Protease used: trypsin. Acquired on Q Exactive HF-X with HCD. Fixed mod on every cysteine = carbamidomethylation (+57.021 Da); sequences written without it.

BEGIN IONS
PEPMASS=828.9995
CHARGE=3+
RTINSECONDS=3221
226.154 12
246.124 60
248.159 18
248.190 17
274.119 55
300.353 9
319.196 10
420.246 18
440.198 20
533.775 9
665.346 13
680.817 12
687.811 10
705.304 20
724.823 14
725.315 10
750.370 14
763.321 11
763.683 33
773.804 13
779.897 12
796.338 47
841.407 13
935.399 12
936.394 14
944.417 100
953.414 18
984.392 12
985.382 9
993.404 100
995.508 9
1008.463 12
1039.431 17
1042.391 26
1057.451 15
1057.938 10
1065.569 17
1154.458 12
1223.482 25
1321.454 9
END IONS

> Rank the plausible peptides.
#1 SWKPCLS[Phospho]PKS[Phospho]DCENSETATK: 99%

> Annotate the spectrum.
226.154 [internal KP], 246.124 [a2], 248.159 [y2], 274.119 [b2], 319.196 [y3], 420.246 [y4], 533.775 [b9-H3PO4²⁺], 724.823 [y13-H3PO4²⁺], 763.321 [internal PCLS[Phospho]PK], 773.804 [y13²⁺], 796.338 [p-H3PO4³⁺], 841.407 [b7-H3PO4], 984.392 [b16-H3PO4²⁺], 993.404 [y17-H3PO4²⁺], 1039.431 [y9], 1042.391 [y17²⁺], 1057.451 [y18-H3PO4²⁺], 1154.458 [y10], 1223.482 [y11-H3PO4], 1321.454 [y11]

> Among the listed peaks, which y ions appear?
y2, y3, y4, y9, y10, y11, y13 and y17.